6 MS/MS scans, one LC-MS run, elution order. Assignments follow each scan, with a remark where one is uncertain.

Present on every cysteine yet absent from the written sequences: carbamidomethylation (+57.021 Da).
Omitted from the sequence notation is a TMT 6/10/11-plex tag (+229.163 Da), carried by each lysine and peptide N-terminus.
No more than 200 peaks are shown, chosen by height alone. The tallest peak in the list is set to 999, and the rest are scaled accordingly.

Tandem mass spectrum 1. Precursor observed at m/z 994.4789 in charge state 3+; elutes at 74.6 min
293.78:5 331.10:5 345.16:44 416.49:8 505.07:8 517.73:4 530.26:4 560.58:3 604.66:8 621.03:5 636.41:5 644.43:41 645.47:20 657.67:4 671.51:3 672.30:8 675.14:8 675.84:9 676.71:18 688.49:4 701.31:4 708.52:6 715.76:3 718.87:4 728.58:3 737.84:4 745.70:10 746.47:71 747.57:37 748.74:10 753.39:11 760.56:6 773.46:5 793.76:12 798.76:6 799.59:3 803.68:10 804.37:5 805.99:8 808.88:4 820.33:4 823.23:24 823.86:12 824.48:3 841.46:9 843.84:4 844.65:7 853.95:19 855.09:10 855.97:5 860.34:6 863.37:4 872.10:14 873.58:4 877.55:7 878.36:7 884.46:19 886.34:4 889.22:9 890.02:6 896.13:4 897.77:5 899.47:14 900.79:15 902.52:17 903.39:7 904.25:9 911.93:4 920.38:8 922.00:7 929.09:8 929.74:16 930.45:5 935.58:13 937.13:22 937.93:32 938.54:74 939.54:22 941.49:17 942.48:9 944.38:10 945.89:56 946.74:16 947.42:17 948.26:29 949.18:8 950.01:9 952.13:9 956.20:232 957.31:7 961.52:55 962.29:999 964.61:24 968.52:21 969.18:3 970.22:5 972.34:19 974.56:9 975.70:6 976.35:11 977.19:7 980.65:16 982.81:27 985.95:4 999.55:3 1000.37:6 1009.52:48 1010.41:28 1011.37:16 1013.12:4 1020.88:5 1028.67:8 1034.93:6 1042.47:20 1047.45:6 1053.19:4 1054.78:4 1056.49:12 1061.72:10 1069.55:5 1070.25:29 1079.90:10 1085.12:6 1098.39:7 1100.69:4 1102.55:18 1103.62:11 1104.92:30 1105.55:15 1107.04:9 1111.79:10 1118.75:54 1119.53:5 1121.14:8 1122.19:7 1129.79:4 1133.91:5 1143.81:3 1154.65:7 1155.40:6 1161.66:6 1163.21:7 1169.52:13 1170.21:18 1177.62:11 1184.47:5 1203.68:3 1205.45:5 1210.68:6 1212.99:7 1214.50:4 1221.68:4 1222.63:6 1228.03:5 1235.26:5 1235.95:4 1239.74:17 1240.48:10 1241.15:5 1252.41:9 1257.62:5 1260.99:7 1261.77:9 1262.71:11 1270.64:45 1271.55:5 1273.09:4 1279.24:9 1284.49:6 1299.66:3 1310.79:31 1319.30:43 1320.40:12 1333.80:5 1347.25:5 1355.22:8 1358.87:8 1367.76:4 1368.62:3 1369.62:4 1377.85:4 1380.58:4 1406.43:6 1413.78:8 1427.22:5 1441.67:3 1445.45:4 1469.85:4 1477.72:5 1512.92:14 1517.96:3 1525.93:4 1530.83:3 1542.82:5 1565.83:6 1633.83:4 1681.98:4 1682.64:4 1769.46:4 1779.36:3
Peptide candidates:
* SVTSAAPPS(ph)PATTHQHSLEEPSN(deam)GIR (0.70)
Neutral mass: 2980.415 Da
Fragment ions: 962.29 prec-H3PO4^3+ | 746.47 b_6 | 1118.75 y_20^2+ | 1009.52 b_9-H3PO4 | 345.16 y_3 | 1319.30 b_23^2+ | 644.43 y_6 | 747.57 b_6 M+1 | 937.93 y_17^2+ | 1010.41 b_9-H3PO4 M+1 | 823.23 b_15-H3PO4^2+ | 645.47 y_6 M+1

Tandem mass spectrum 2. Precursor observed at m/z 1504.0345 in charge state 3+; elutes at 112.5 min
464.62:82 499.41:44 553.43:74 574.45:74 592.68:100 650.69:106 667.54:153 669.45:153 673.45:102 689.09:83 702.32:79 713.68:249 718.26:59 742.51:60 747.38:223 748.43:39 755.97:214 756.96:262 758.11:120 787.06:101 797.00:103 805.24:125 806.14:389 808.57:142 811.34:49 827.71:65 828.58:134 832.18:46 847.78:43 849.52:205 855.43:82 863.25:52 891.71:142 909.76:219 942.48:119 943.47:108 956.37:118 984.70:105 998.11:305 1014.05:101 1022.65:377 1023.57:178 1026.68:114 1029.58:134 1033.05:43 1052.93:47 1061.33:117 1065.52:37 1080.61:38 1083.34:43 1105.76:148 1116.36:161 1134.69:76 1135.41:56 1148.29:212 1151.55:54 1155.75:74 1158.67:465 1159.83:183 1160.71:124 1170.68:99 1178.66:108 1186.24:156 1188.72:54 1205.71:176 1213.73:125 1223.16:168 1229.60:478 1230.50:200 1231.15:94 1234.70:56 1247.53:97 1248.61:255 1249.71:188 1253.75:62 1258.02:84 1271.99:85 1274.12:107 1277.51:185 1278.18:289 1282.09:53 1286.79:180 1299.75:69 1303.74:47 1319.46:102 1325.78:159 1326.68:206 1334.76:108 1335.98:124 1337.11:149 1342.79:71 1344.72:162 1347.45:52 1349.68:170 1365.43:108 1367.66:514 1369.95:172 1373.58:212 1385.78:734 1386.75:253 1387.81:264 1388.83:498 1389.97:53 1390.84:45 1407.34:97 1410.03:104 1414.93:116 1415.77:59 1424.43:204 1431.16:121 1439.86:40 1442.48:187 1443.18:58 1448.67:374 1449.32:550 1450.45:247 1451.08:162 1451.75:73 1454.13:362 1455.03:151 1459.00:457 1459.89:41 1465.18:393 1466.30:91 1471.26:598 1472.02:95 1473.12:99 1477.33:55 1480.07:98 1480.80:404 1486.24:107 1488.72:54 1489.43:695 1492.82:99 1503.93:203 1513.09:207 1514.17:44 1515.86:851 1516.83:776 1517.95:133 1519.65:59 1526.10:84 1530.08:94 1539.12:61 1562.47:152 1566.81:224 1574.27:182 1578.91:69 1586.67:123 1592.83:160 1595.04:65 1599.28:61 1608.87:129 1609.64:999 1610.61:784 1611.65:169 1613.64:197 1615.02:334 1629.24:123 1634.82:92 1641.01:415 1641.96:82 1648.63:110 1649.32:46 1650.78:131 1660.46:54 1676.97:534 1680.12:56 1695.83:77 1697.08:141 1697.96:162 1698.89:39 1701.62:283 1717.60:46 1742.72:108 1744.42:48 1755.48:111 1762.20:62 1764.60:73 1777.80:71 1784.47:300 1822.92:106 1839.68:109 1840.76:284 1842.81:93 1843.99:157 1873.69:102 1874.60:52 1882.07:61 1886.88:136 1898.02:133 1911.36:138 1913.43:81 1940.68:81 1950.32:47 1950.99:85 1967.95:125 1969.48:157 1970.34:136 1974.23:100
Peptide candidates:
* NIQQDNSEAGTQPQVQTDGQQTSQSPPS(ph)PELTSEESK at M+1 (0.70)
* NIQQDNSEAGTQPQVQTDGQQ(deam)TSQSPPS(ph)PELTSEESK (0.10)
* NIQQDNSEAGTQPQVQTDGQ(deam)QTSQSPPS(ph)PELTSEESK (0.05)
Source protein: Heat shock protein 105 kDa (Hsph1, Q61699); Species: Mus musculus; Neutral mass: 4509.082 Da (M+1 peak)
Fragment ions, assuming the first: 1609.64 y_12 | 1515.86 b_12 | 1610.61 y_12 M+1 | 1516.83 b_12 M+1 | 1471.26 prec-H3PO4^3+ | 1449.32 y_24^2+ | 1229.60 b_9 | 1158.67 b_8 | 1641.01 y_28^2+ | 1022.65 y_7 | 1784.47 y_31^2+ | 1387.81 b_11 | 1248.61 y_9 | 1230.50 b_9 M+1 | 1249.71 y_9 M+1 | 1159.83 b_8 M+1 | 1286.79 b_10 or y_22-H3PO4^2+ | 1023.57 y_7 M+1 | 1451.08 b_25^2+ | 1592.83 y_12-NH3 | 808.57 y_5 | 1029.58 b_7 | 828.58 b_5 | 1967.95 b_16 | 1335.98 y_22^2+ | 942.48 b_6 | 1822.92 b_15-NH3 | 1407.34 b_24^2+ | 1271.99 y_21^2+ | 1134.69 y_8-NH3 | 574.45 y_3-H2O | 1299.75 b_22^2+ | 1151.55 y_8 | 1744.42 b_30^2+

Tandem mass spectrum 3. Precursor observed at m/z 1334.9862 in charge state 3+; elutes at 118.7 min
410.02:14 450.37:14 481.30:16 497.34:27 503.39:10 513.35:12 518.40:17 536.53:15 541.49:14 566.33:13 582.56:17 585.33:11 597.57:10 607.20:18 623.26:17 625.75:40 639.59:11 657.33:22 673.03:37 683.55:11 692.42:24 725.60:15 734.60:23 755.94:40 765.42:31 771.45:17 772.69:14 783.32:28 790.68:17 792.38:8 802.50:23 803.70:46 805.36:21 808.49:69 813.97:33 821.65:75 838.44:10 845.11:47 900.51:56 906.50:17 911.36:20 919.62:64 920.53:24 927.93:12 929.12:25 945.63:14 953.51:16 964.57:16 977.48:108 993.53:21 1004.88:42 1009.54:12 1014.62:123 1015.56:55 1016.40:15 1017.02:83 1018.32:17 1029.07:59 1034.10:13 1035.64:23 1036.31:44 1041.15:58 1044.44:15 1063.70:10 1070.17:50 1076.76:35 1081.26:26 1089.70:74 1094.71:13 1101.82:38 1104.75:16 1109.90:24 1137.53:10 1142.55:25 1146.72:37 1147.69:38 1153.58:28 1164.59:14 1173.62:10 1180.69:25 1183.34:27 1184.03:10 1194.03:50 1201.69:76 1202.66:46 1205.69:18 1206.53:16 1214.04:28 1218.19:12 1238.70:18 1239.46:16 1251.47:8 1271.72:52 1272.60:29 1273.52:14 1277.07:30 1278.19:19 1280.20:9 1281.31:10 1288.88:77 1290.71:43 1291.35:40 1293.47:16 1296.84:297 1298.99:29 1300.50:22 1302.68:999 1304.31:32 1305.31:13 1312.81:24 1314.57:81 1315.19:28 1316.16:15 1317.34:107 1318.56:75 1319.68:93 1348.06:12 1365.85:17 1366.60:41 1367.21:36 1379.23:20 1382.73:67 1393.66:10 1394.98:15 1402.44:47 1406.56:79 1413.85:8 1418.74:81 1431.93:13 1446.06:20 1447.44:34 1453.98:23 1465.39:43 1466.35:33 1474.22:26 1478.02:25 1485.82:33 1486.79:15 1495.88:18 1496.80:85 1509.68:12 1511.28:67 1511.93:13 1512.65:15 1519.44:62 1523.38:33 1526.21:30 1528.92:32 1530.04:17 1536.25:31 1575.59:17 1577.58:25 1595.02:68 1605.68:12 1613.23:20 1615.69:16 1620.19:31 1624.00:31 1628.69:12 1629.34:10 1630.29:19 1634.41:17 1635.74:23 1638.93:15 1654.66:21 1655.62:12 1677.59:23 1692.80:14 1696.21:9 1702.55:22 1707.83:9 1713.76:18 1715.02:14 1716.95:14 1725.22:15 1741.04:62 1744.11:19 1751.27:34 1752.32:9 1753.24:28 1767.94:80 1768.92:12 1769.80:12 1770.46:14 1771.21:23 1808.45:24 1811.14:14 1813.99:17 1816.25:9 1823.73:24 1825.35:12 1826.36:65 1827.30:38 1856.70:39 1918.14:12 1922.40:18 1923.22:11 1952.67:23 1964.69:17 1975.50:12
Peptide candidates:
* GSPGSIQGTPCPGTQLGPQPAASPSQLPADQS(ph)PHTLR at M+1 (0.75)
* GSPGSIQGTPCPGTQLGPQPAASPSQLPADQSPHT(ph)LR at M+1 (0.10)
Source protein: Rho GTPase-activating protein 44 (Arhgap44, Q5SSM3); Species: Mus musculus; Neutral mass: 4001.937 Da (M+1 peak)
Fragment ions, assuming the first: 1296.84 y_11-H2O | 1014.62 b_9 | 1317.34 y_26-H3PO4^2+ | 1314.57 y_11 | 1201.69 y_10 | 1089.70 y_20^2+ | 1271.72 b_11 | 1202.66 y_10 M+1 | 1528.92 y_14-H3PO4 | 1272.60 b_11 M+1 | 692.42 y_6-H3PO4 | 1530.04 y_14-H3PO4 M+1

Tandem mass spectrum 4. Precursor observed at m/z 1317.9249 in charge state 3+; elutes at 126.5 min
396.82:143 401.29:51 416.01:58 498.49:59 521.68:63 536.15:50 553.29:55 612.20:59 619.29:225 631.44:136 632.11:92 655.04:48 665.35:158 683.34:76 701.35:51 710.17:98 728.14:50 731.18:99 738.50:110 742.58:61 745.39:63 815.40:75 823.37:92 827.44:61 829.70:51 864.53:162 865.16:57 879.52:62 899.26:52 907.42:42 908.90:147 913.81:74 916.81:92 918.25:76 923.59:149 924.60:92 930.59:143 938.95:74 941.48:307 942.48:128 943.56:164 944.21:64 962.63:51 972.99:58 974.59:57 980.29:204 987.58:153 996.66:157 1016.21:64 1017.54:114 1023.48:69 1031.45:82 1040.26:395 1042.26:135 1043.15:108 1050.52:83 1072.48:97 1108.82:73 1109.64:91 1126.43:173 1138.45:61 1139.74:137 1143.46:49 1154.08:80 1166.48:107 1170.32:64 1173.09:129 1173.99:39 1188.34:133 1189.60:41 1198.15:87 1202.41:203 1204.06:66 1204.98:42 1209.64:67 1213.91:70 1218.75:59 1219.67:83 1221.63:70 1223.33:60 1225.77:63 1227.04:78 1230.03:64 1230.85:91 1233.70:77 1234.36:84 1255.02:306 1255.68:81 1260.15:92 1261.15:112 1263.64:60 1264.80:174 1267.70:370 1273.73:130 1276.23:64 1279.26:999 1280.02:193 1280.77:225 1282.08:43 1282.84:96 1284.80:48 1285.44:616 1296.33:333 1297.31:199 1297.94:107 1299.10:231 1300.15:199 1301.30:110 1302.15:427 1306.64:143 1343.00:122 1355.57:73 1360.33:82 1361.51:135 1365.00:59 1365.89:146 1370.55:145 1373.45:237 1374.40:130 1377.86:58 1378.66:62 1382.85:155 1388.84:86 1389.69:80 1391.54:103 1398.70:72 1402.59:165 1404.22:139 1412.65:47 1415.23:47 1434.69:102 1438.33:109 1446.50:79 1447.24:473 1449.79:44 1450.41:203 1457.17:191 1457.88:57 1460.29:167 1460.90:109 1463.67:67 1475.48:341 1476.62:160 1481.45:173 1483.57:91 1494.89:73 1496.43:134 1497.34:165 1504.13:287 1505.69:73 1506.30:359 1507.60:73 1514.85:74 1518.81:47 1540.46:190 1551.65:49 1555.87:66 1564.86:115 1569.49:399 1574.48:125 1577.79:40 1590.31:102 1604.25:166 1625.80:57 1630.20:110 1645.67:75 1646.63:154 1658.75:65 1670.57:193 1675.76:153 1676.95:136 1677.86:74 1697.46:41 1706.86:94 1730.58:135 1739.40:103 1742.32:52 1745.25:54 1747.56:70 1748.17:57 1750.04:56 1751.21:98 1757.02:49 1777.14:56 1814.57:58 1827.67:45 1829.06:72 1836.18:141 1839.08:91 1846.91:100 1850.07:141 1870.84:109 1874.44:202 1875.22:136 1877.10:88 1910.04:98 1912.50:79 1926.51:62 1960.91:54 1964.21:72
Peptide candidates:
* GEHSSTLPASTPSYTSGTSPTSLSSLEEDSDSS(ph)PSR at M+1 (0.45)
* GEHSSTLPASTPSYTSGTSPTSLSSLEEDS(ph)DSSPSR at M+1 (0.15)
* GEHSSTLPASTPSYTSGTSPTSLSSLEEDSDS(ph)SPSR at M+1 (0.10)
* GEHSSTLPASTPSYTSGTSPTSLSSLEEDSDSSPS(ph)R at M+1 (0.05)
Neutral mass: 3950.753 Da (M+1 peak)
Fragment ions, assuming the first: 1279.26 y_24^2+ | 1475.48 y_13 | 941.48 b_7 | 1457.17 y_28^2+ | 1476.62 y_13 M+1 | 1675.76 y_15 | 1676.95 y_15 M+1 | 1042.26 y_9-NH3 | 1188.34 y_10 | 942.48 b_7 M+1 | 1043.15 y_9-NH3 M+1 | 1109.64 b_9 | 1031.45 y_19^2+ | 1154.08 y_22^2+ | 1505.69 y_29^2+ | 1463.67 b_13-H2O | 1170.32 y_10-H2O | 1138.45 b_21^2+ | 553.29 b_3 | 728.14 y_6 | 1282.08 b_24^2+

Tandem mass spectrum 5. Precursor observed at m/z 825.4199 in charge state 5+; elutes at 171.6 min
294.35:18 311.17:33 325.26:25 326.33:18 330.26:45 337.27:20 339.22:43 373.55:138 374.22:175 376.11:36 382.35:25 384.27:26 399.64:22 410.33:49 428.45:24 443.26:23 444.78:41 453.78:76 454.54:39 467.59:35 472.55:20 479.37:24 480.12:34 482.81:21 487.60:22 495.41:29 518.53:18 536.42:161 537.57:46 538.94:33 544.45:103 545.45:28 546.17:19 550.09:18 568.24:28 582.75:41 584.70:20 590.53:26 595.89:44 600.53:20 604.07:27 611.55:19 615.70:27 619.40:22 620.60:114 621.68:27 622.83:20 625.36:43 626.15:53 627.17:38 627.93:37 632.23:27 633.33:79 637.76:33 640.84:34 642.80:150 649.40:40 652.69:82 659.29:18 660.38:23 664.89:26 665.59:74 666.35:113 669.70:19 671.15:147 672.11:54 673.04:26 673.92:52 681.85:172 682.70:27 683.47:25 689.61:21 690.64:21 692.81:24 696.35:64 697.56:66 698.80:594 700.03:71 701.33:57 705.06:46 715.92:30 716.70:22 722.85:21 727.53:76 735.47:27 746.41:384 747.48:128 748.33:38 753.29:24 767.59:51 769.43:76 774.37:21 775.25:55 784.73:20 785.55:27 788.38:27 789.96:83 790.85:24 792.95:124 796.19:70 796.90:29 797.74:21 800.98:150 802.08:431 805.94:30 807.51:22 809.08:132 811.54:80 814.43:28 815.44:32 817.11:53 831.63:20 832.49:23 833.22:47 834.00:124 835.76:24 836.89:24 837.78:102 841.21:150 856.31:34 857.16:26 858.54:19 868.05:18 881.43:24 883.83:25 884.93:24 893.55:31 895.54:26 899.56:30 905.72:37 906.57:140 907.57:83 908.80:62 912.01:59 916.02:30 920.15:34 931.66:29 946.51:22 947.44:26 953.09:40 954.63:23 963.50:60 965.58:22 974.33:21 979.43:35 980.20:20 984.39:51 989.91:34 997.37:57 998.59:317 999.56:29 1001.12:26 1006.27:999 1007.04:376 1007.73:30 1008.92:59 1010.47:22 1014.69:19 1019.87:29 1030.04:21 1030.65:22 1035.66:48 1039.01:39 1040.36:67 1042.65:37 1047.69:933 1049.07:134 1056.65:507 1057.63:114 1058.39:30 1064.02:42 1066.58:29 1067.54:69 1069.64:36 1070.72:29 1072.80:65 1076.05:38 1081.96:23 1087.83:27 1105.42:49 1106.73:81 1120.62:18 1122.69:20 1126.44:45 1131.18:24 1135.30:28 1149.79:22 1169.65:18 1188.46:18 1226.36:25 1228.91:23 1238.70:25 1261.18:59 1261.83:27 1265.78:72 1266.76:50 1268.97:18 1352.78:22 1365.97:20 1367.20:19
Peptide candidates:
* SPSVS(ph)PDRGSTPTSPYSVPQIAPLPSSTLCPICK at M+1 (0.35)
* S(ph)PSVSPDRGSTPTSPYSVPQIAPLPSSTLCPICK at M+1 (0.25)
* SPS(ph)VSPDRGSTPTSPYSVPQIAPLPSSTLCPICK at M+1 (0.10)
* SPSVSPDRGST(ph)PTSPYSVPQIAPLPSSTLCPICK at M+1 (0.05)
Neutral mass: 4122.063 Da (M+1 peak)
Fragment ions, assuming the first: 1006.27 y_16^2+ | 1047.69 b_18-H2O^2+ | 1056.65 b_18^2+ | 746.41 y_4 | 536.42 y_2 | 906.57 y_5 | 747.48 y_4 M+1 | 789.96 b_13^2+ | 907.57 y_5 M+1 | 537.57 y_2 M+1 | 979.43 b_7

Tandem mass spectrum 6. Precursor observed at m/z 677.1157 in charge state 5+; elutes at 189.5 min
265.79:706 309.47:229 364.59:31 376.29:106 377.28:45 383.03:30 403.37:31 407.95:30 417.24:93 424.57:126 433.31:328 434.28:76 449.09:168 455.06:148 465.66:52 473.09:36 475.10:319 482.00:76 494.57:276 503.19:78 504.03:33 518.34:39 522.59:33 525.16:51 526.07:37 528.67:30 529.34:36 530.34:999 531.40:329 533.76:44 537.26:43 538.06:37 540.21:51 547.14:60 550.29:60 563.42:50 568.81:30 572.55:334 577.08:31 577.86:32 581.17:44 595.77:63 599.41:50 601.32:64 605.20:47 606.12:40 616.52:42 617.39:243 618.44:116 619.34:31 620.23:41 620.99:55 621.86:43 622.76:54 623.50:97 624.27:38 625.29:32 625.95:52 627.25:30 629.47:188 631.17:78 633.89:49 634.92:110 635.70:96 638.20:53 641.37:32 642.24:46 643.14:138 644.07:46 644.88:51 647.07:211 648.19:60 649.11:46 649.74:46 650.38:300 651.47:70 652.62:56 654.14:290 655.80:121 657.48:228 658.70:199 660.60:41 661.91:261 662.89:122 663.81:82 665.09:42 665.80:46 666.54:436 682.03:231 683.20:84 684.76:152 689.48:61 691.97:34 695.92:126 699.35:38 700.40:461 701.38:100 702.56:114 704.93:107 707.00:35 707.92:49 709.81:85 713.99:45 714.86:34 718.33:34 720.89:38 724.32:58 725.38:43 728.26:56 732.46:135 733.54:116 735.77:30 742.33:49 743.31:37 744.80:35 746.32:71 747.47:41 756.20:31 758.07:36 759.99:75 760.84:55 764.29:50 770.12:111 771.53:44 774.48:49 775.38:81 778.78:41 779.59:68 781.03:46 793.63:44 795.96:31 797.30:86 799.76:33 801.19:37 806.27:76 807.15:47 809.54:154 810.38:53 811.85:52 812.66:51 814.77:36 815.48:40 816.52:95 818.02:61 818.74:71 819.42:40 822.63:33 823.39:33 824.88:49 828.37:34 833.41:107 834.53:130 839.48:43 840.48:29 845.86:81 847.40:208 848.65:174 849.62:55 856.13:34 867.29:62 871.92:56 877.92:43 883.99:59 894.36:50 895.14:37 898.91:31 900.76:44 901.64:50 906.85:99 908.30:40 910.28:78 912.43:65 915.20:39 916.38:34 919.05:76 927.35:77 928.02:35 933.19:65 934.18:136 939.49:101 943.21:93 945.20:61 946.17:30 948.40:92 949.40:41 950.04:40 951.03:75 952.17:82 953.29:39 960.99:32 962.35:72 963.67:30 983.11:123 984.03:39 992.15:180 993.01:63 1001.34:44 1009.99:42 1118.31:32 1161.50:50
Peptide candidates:
* GYSYFTGSS(ph)PPLS(ph)PSTPSESPTFSPGK at M+1 (0.50)
* GYSYFTGS(ph)S(ph)PPLSPSTPSESPTFSPGK at M+1 (0.10)
* GYSYFTGS(ph)SPPLS(ph)PSTPSESPTFSPGK at M+1 (0.10)
Neutral mass: 3380.542 Da (M+1 peak)
Fragment ions, assuming the first: 530.34 y_3 | 265.79 y_3^2+ | 700.40 b_4 | 531.40 y_3 M+1 | 433.31 y_2 | 617.39 y_4 | 682.03 y_11^2+ | 657.48 prec-H3PO4^5+ | 847.40 b_5 | 732.46 y_12^2+ | 618.44 y_4 M+1 | 376.29 y_1 | 701.38 b_4 M+1 | 906.85 b_14-H2O^2+ | 948.40 b_6 | 434.28 y_2 M+1 | 537.26 b_3 | 949.40 b_6 M+1

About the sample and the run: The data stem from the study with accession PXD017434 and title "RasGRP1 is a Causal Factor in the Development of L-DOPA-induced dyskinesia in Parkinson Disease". Sample from Mus musculus. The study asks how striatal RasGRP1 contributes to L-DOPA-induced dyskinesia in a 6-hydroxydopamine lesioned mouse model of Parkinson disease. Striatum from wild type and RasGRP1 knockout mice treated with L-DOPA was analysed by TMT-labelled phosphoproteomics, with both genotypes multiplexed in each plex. Experimental condition: material: striatum; treatment: L-DOPA; extract: phosphopeptide enrichment (Fe-NTA). Proteins were proteolysed with trypsin. Data were collected with CID fragmentation on Orbitrap Fusion. Fragment m/z values are accurate only to about 0.5.